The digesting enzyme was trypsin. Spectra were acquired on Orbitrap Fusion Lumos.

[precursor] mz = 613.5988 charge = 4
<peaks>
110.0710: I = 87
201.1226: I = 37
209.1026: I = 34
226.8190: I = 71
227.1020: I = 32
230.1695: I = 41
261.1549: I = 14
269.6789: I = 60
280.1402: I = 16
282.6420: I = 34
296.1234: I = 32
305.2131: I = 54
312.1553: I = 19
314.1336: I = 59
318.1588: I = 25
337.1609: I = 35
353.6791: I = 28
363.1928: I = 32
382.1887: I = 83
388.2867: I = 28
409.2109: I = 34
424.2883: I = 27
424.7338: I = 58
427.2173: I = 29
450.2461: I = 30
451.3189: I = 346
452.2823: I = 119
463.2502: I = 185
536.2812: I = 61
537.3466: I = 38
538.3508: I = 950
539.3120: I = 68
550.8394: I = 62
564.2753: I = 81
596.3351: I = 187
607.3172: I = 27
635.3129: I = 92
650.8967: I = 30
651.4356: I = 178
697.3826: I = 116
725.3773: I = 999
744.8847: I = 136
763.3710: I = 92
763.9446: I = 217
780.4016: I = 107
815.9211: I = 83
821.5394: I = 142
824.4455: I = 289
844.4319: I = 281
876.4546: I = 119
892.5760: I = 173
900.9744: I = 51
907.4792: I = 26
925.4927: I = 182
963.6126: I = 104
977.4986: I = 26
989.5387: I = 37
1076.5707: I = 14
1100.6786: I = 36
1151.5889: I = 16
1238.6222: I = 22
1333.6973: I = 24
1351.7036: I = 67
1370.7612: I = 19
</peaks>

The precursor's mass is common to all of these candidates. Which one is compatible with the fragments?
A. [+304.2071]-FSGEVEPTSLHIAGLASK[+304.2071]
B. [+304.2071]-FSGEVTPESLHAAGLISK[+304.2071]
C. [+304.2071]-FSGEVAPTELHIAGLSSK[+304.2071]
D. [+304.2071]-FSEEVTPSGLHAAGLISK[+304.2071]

Best fit: B

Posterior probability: 99%
Annotation: [(451.3189, "y1 +K[+304.2071]"), (538.3508, "y2 +S"), (269.6789, "y2^2"), (651.4356, "y3 +I"), (821.5394, "y5 +GL"), (892.5760, "y6 +A"), (963.6126, "y7 +A"), (1100.6786, "y8 +H"), (550.8394, "y8^2"), (650.8967, "y10^2 +SL"), (763.9446, "y12^2 +PE"), (452.2823, "b1 +[+304.2071]-F"), (539.3120, "b2 +S"), (596.3351, "b3 +G"), (725.3773, "b4 +E"), (824.4455, "b5 +V"), (925.4927, "b6 +T"), (1151.5889, "b8 +PE"), (1238.6222, "b9 +S"), (1351.7036, "b10 +L"), (744.8847, "b11^2 +H"), (780.4016, "b12^2 +A"), (815.9211, "b13^2 +A"), (844.4319, "b14^2 +G"), (900.9744, "b15^2 +L"), (907.4792, "b6-H2O"), (1333.6973, "b10-H2O"), (424.2883, "a1"), (697.3826, "a4"), (201.1226, "int(VT)"), (209.1026, "int(HA)"), (227.1020, "int(PE)"), (280.1402, "int(HAA)"), (296.1234, "int(PES-H2O)"), (314.1336, "int(PES)"), (337.1609, "int(HAAG)"), (427.2173, "int(EVTP)"), (564.2753, "int(PESLH)"), (635.3129, "int(PESLHA)"), (110.0710, "immonium H"), (305.2131, "whole tag")]